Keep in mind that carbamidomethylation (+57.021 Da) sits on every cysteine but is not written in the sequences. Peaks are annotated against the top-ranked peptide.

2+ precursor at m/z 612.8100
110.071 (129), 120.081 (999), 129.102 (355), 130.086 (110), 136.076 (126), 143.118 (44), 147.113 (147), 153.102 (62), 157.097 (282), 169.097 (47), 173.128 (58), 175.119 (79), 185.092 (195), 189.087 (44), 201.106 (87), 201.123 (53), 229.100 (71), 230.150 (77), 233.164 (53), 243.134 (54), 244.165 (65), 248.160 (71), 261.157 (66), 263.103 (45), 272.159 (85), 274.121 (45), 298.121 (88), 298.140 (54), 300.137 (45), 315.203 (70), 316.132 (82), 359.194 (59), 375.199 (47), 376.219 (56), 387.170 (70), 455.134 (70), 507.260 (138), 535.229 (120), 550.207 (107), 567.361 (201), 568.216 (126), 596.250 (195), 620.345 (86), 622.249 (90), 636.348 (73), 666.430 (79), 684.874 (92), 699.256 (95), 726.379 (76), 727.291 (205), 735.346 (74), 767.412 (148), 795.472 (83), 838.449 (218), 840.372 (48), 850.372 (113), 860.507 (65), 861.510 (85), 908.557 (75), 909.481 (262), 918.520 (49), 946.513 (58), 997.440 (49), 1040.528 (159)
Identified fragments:
y1	147.113
y2	248.160
y3	376.219
y4	507.260
y5	620.345
y6	767.412
y7	838.449
y8	909.481
y9	1040.528
b2	185.092
b3	316.132
b4	387.170
y1-H2O	129.102
y1-NH3	130.086
y2-H2O	230.150
y3-NH3	359.194
b3-H2O	298.121
a2	157.097
PM-CO internal	201.106
PM internal	229.100
FL-CO internal	233.164
FL internal	261.157
MAA internal	274.121
PMA internal	300.137
immonium F	120.081
Match: SPMAAFLMQTK (high)
Modified residues: none | Theoretical neutral mass: 1223.6043 Da | Precursor error: +1.0 ppm | Share of listed intensity explained: 55% | Backbone bonds with an ion: 9 of 10 | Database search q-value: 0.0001 | Neutral mass: 1223.605 Da

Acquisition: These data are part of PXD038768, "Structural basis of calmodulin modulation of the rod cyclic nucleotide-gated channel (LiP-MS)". Sample organism: Bos taurus. Sample details: material: rod outer segment membranes. Digest: trypsin. Instrument: Orbitrap Exploris 480 (fragmentation by HCD).